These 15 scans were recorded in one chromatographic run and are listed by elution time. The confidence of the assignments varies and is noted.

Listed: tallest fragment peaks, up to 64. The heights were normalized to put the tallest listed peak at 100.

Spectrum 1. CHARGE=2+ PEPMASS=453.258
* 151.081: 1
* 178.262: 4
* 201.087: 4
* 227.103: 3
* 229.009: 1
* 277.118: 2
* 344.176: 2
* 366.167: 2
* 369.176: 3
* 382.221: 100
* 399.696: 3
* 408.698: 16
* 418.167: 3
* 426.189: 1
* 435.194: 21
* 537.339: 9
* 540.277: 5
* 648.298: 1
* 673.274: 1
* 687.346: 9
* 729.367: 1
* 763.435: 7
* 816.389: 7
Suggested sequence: AAPEPPPKV
Confidence in the match: high
Other contenders: -
Formula: C42H68N10O12
Intensity explained: 59%
Backbone bonds with an ion: 2 of 8
Precursor neutral mass: 904.501 Da
Annotation:
ion	m/z
internal-PE	227.10
b_4	369.18
y_7^2	382.22
y_5	537.34
y_7	763.44
Probably co-isolated: KEGGPAFEA, charge 2, m/z 453.22; its peaks: y_3 366.17, b_6 540.28, y_7 648.30, b_7 687.35, b_8 816.39

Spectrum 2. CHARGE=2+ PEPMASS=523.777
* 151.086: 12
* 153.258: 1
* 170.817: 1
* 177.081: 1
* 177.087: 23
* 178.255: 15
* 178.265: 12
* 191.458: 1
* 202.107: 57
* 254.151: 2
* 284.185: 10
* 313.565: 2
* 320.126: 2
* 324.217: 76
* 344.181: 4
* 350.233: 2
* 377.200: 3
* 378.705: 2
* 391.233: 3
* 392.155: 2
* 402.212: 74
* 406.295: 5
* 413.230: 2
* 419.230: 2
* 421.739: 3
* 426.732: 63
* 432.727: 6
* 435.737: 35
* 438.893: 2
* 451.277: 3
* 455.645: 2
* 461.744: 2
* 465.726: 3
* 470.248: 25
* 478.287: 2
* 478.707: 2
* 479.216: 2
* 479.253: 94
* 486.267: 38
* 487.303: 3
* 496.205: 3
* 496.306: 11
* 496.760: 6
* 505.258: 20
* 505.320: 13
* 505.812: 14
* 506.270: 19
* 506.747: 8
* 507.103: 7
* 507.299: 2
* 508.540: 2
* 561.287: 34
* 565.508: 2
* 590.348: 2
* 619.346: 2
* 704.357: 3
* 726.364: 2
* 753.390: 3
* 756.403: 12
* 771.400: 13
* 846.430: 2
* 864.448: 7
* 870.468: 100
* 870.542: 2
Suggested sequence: RESLPSTVSA
Confidence in the match: high
Other contenders: -
Formula: C43H75N13O17
Intensity explained: 49%
Backbone bonds with an ion: 5 of 9
Precursor neutral mass: 1045.539 Da
Annotation:
ion	m/z
y_2	177.09
y_4	377.20
b_8-18^2	426.73
b_8^2	435.74
b_9-18^2	470.25
b_9^2	479.25
b_4	486.27
y_6	561.29
b_7-18	753.39
b_7	771.40
b_8	870.47

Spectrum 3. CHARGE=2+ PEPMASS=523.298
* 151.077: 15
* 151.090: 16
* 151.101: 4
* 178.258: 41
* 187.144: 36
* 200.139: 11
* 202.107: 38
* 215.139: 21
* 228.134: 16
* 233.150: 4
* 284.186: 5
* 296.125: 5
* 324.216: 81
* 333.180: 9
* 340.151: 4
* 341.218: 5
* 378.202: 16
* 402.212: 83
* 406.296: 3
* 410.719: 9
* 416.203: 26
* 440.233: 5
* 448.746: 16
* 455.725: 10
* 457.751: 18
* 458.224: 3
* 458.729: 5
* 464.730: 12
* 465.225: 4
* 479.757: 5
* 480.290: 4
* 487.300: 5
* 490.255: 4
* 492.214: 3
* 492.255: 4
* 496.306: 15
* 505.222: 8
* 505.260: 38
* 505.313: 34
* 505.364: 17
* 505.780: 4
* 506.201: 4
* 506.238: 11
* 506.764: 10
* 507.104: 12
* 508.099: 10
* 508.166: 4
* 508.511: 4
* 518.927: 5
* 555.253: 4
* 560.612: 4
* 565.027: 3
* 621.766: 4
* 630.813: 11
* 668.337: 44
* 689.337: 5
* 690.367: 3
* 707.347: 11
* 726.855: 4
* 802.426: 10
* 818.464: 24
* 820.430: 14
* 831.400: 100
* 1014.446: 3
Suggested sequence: VQKSLQETI
Confidence in the match: moderate
Other contenders: -
Precursor neutral mass: 1044.581 Da
Annotation:
ion	m/z
a_2	200.14
y_2-18	215.14
b_2	228.13
y_2	233.15
b_8-18^2	448.75
b_8^2	457.75
y_4	490.26
y_6	690.37
y_7	818.46

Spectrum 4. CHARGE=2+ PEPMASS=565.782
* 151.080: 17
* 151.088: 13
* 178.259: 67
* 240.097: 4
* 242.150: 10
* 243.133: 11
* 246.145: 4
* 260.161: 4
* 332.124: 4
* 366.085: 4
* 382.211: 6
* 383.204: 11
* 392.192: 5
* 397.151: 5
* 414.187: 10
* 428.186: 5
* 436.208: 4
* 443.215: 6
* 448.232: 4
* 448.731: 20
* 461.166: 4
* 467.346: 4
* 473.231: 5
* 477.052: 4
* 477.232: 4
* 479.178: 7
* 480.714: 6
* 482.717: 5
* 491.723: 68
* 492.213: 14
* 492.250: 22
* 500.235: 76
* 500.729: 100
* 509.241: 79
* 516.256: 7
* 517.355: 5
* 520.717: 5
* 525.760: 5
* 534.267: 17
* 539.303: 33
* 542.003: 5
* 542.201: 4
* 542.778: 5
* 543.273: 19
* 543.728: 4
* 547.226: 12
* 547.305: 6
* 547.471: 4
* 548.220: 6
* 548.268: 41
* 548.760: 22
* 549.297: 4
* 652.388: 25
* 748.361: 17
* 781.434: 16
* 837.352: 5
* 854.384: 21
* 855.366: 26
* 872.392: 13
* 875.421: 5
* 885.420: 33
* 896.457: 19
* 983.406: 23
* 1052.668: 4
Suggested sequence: FSDEIRHNL
Confidence in the match: very high
Other contenders: -
Formula: C49H75N15O16
Intensity explained: 36%
Backbone bonds with an ion: 8 of 8
Precursor neutral mass: 1129.549 Da
Annotation:
ion	m/z
y_2	246.15
b_3-18	332.12
y_6-18^2	382.21
y_3	383.20
b_7^2	443.22
y_7^2	448.73
b_4-18	461.17
b_4	479.18
b_8-17^2	491.72
y_8^2	492.25
b_8^2	500.24
y_4	539.30
y_5	652.39
b_6	748.36
y_6	781.43
b_7	885.42
y_7	896.46

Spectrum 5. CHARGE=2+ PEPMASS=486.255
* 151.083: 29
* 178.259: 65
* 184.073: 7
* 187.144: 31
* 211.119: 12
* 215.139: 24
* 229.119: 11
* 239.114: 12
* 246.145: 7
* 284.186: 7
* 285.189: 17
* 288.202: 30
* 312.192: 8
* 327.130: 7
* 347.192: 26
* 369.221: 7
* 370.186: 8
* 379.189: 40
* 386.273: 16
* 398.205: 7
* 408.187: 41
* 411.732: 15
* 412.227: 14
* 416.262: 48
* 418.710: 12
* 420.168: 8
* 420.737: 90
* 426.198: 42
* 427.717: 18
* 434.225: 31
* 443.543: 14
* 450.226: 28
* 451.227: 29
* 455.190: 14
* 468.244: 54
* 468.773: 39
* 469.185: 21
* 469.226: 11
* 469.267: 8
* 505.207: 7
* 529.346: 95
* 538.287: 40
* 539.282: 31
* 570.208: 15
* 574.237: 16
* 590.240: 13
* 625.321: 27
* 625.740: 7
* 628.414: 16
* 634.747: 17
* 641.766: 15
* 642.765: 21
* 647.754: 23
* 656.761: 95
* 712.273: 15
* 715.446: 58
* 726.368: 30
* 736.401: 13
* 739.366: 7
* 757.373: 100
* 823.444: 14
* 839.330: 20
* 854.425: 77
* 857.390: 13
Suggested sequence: TLPPESTQV
Confidence in the match: very high
Other contenders: -
Formula: C42H70N10O16
Intensity explained: 25%
Backbone bonds with an ion: 6 of 8
Precursor neutral mass: 970.495 Da
Annotation:
ion	m/z
a_2	187.14
b_2	215.14
y_2-17	229.12
y_2	246.15
b_3	312.19
y_3	347.19
y_4	434.23
b_5	538.29
b_6	625.32
b_7	726.37
y_7-18	739.37
y_7	757.37
b_8	854.43

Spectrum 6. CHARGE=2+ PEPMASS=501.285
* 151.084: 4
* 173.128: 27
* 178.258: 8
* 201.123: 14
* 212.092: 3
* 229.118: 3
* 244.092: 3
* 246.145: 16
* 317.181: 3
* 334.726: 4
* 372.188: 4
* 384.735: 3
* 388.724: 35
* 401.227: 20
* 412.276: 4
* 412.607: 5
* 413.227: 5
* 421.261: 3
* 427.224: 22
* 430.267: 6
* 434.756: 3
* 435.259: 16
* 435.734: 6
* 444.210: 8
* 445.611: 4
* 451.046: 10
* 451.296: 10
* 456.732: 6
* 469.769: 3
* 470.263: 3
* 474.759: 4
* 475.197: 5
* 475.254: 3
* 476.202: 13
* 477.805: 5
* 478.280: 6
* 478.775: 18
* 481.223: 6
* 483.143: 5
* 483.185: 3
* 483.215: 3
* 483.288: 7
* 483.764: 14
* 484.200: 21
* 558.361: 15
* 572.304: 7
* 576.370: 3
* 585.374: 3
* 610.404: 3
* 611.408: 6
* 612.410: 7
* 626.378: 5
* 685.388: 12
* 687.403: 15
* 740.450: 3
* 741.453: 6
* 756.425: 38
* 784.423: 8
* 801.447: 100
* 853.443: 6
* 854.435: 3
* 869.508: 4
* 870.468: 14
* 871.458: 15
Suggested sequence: SLNEKLANL
Confidence in the match: very high
Other contenders: -
Formula: C43H76N12O15
Intensity explained: 54%
Backbone bonds with an ion: 7 of 8
Precursor neutral mass: 1000.555 Da
Annotation:
ion	m/z
a_2	173.13
b_2	201.12
y_2-17	229.12
internal-NE	244.09
y_2	246.15
y_3	317.18
internal-NEK	372.19
y_7^2	401.23
b_8-17^2	427.22
y_4	430.27
b_8^2	435.73
b_4	444.21
y_5	558.36
b_5	572.30
b_6	685.39
y_6	687.40
b_7	756.43
y_7-17	784.42
y_7	801.45
b_8-17	853.44
b_8	870.47

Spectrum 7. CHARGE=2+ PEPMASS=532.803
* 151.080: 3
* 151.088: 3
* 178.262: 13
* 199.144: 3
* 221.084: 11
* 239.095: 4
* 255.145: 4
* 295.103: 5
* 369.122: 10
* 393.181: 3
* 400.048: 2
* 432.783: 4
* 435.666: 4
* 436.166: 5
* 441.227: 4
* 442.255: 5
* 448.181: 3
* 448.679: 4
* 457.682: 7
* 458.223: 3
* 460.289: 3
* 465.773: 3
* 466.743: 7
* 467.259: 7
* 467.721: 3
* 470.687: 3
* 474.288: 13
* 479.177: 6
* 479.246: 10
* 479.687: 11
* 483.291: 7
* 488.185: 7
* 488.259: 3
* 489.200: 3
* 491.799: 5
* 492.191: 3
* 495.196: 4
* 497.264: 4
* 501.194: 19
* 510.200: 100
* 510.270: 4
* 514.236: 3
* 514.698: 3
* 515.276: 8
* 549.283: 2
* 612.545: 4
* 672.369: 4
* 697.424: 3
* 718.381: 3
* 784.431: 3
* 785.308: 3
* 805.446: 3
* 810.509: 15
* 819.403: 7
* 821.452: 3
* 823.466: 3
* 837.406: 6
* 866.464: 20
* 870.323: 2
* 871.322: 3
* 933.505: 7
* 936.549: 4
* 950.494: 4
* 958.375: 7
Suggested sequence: VVSDKIYQI
Confidence in the match: moderate
Other contenders: -
Precursor neutral mass: 1063.591 Da
Annotation:
ion	m/z
b_2	199.14
b_8^2	467.26
b_7	805.45
y_7	866.46
b_8	933.51
Probably co-isolated: KLDQVIIHV, charge 2, m/z 532.83; its peaks: y_2 255.15, b_6 697.42, b_7 810.51, y_7 823.47, y_8 936.55

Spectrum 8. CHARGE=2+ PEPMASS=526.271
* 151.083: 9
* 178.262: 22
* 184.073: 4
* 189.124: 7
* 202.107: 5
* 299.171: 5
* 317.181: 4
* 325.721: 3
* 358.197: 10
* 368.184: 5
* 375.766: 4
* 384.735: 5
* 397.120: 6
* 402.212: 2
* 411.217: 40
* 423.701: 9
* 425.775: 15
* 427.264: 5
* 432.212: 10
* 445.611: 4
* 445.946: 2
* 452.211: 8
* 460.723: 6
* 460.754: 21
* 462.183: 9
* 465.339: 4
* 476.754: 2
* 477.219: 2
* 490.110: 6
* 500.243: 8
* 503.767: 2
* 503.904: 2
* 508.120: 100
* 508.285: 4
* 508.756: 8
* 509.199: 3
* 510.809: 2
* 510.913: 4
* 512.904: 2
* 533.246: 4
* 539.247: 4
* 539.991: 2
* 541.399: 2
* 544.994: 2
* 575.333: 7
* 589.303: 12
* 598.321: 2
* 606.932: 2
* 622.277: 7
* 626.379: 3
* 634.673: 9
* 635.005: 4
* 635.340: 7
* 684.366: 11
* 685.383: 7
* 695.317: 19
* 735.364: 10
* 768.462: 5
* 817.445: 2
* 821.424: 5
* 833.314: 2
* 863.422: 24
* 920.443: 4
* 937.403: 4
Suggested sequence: RM(+15.99)FGNLQGL
Confidence in the match: very high
Other contenders: -
Formula: C45H74N14O13S
Intensity explained: 19%
Backbone bonds with an ion: 4 of 8
Precursor neutral mass: 1050.527 Da
Annotation:
ion	m/z
y_2	189.12
y_3-18	299.17
y_3	317.18
b_6^2	368.18
b_7-17^2	423.70
b_7^2	432.21
b_8-17^2	452.21
b_8^2	460.72
b_5	622.28
b_6	735.36
b_7	863.42
b_8	920.44

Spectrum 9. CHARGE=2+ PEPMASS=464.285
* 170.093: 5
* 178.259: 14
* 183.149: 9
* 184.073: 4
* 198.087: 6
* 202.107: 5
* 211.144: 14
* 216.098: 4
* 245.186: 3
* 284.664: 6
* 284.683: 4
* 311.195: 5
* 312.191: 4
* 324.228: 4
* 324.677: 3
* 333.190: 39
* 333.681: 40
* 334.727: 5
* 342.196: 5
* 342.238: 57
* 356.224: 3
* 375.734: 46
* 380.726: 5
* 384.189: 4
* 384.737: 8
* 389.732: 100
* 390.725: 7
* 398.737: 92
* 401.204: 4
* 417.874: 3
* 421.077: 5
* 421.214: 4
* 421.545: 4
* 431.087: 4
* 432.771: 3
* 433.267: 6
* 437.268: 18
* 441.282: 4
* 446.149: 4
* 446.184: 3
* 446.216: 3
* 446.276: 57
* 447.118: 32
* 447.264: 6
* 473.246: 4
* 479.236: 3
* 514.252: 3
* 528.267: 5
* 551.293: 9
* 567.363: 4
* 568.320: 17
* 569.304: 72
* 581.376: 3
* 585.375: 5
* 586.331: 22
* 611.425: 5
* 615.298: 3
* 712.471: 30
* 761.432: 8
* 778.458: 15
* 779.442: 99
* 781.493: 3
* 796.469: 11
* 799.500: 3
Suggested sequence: QSTRLPLI
Confidence in the match: very high
Other contenders: -
Formula: C41H74N12O12
Intensity explained: 67%
Backbone bonds with an ion: 7 of 7
Precursor neutral mass: 926.555 Da
Annotation:
ion	m/z
internal-LP-28	183.15
b_2-18	198.09
internal-LP	211.14
b_2	216.10
y_2	245.19
b_5-18^2	284.66
y_3-18	324.23
b_6-18^2	333.19
b_6-17^2	333.68
b_6^2	342.20
y_3	342.24
b_7-18^2	389.73
b_7^2	398.74
b_4	473.25
b_5-18	568.32
b_5-17	569.30
b_5	586.33
y_5	611.43
y_6	712.47
b_7-18	778.46
b_7-17	779.44
y_7-18	781.49
b_7	796.47
y_7	799.50

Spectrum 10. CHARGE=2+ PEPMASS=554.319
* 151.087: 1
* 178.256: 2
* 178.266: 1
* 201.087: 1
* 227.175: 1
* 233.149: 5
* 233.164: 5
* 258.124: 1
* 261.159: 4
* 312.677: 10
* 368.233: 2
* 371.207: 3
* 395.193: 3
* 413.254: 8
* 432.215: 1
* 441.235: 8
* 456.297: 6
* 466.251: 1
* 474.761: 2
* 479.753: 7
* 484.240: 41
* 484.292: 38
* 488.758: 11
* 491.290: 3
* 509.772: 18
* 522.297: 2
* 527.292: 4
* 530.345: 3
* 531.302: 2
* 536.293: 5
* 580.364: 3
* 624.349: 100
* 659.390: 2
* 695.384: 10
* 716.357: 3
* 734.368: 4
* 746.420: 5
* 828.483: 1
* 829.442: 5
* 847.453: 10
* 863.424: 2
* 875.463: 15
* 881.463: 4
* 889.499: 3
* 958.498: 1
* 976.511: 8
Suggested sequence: LLWAPPPSRA
Confidence in the match: high
Other contenders: -
Formula: C53H82N14O12
Intensity explained: 52%
Backbone bonds with an ion: 4 of 9
Precursor neutral mass: 1106.623 Da
Annotation:
ion	m/z
b_2	227.18
internal-WA	258.12
y_6^2	312.68
internal-LWA	371.21
b_3	413.25
y_8^2	441.24
a_4	456.30
b_4	484.29
y_5	527.29
y_6	624.35
y_7	695.38
y_8	881.46

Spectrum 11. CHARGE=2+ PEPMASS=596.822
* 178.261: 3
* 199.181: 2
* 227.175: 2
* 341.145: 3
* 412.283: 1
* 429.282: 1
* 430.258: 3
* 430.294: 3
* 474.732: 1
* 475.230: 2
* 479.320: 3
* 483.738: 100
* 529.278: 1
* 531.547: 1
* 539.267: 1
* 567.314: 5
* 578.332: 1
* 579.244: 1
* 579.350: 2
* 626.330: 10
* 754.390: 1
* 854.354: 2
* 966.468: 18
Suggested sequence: LLPDQPPYHL
Confidence in the match: high
Other contenders: -
Formula: C57H85N13O15
Intensity explained: 85%
Backbone bonds with an ion: 4 of 9
Precursor neutral mass: 1191.629 Da
Annotation:
ion	m/z
a_2	199.18
b_2	227.18
internal-PDQ	341.15
y_8-18^2	474.73
y_8^2	483.74
y_4	529.28
b_5	567.31
y_5	626.33
y_6	754.39
y_8	966.47

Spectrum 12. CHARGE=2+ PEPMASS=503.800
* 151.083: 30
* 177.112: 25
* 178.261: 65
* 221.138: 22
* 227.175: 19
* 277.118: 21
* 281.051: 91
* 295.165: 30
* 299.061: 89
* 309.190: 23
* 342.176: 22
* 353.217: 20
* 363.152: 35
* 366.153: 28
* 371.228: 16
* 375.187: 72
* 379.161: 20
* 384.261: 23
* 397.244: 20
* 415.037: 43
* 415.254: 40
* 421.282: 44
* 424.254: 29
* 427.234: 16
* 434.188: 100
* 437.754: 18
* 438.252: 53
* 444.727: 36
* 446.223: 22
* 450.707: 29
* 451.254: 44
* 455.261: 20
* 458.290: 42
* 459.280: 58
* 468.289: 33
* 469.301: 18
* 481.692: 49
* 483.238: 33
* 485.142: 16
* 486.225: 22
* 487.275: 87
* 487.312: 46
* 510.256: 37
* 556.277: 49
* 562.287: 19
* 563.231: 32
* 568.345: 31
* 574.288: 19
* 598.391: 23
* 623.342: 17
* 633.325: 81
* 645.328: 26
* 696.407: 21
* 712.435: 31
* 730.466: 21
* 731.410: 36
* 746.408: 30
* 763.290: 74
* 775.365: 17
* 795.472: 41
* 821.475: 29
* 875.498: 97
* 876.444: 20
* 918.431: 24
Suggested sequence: KLAALTNYL
Confidence in the match: high
Other contenders: -
Formula: C47H79N11O13
Intensity explained: 13%
Backbone bonds with an ion: 5 of 8
Precursor neutral mass: 1005.585 Da
Annotation:
ion	m/z
y_2	295.17
b_4	384.26
b_8^2	438.25
y_4	510.26
b_6	598.39
y_5	623.34
b_7	712.44
b_8	875.50

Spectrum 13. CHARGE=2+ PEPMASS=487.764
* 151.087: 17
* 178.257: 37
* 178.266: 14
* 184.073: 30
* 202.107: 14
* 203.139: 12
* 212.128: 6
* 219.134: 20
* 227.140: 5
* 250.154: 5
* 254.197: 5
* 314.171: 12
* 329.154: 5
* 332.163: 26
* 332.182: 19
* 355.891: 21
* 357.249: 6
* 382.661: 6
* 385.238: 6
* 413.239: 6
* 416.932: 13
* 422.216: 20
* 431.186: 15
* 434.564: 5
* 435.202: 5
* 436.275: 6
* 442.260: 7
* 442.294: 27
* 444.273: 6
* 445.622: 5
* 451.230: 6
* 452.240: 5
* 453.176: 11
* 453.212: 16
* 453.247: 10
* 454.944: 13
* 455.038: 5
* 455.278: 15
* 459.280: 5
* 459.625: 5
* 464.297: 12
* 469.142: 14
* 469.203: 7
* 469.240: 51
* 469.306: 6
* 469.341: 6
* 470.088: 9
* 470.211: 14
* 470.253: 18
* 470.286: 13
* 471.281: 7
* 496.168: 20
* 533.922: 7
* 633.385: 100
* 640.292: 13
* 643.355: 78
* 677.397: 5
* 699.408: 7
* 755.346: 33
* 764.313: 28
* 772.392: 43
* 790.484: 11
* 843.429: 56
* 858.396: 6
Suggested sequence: ALM(+15.99)PTLEAL
Confidence in the match: very high
Other contenders: -
Formula: C43H75N9O14S
Intensity explained: 24%
Backbone bonds with an ion: 4 of 8
Precursor neutral mass: 973.513 Da
Annotation:
ion	m/z
y_2	203.14
y_3-18	314.17
b_3	332.16
y_3	332.18
b_6	643.36
b_7	772.39
b_8	843.43

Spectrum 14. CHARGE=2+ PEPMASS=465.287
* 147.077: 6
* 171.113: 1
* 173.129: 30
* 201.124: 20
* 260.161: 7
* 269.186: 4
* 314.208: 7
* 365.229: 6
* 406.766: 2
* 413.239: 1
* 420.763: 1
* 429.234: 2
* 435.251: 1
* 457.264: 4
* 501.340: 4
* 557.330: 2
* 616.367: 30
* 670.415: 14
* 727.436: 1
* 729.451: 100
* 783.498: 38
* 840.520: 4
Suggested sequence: SLLDKIIGA
Confidence in the match: very high
Other contenders: -
Formula: C42H76N10O13
Intensity explained: 95%
Backbone bonds with an ion: 7 of 8
Precursor neutral mass: 928.559 Da
Annotation:
ion	m/z
y_2	147.08
internal-IG	171.11
a_2	173.13
b_2	201.12
y_3	260.16
b_3	314.21
y_7^2	365.23
b_8^2	420.76
b_4	429.23
y_5	501.34
b_5	557.33
y_6	616.37
b_6	670.42
y_7	729.45
b_7	783.50
b_8	840.52

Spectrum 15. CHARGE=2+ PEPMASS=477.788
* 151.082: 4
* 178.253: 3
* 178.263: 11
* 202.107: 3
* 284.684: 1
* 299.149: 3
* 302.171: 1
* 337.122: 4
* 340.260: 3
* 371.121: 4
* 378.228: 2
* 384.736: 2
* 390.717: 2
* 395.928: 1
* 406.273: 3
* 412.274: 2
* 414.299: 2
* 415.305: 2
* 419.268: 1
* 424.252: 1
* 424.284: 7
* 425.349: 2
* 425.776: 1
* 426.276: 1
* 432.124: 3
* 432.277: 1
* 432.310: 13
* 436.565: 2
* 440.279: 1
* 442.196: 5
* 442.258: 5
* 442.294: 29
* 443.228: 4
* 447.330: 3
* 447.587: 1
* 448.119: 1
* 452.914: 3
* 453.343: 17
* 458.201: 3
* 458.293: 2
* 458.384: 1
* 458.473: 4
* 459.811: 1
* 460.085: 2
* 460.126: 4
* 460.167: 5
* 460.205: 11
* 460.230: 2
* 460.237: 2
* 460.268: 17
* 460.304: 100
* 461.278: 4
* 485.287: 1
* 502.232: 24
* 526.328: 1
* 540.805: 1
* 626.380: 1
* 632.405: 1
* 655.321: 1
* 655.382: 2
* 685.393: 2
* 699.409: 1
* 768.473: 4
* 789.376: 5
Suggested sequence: LLLLPM(+15.99)APA
Confidence in the match: high
Other contenders: -
Formula: C45H79N9O11S
Intensity explained: 14%
Backbone bonds with an ion: 3 of 8
Precursor neutral mass: 953.561 Da
Annotation:
ion	m/z
b_3	340.26
a_4	425.35
b_4	453.34
y_5	502.23
b_7	768.47

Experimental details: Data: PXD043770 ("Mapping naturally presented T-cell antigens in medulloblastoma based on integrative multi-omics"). Derived from Homo sapiens. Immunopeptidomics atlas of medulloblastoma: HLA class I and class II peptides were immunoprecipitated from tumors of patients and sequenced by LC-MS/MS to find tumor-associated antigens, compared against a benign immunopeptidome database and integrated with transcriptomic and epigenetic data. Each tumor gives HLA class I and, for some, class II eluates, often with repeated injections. Recorded for this sample: material: brain tumor tissue; clinical group: medulloblastoma; extract: HLA class I immunoprecipitation (W6/32). The peptides were analyzed without enzymatic digestion. Which instrument and fragmentation? Orbitrap Fusion Lumos and CID.